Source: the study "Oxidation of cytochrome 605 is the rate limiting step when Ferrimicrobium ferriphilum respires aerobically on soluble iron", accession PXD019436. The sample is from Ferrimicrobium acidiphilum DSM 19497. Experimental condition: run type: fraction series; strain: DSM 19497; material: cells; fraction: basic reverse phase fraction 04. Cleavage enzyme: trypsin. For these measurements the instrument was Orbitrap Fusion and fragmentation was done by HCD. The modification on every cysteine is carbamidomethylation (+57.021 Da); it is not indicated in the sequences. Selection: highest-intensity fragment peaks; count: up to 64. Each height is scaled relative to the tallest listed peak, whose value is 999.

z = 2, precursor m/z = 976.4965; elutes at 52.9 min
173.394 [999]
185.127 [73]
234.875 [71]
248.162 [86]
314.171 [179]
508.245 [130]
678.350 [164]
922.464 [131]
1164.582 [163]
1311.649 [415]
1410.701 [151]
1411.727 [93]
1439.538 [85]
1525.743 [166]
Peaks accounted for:
185.127: b2
248.162: y2
314.171: b3
508.245: y4
678.350: y6
922.464: y8
1164.582: y10
1311.649: y11
1410.701: y12
1525.743: y13
Interpretation: LAELDVFNQMLAVMETK (confident)
PTMs: none | Calculated monoisotopic mass: 1950.9795 Da | Bond coverage: 10 of 16 | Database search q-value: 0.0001 | Protein's organism: Ferrimicrobium acidiphilum | Measured neutral mass: 1950.978 Da | Order not fixed by the main ion series: L1-A2, N8-Q9, M10-L11, A12-V13, M14-E15, T16-K17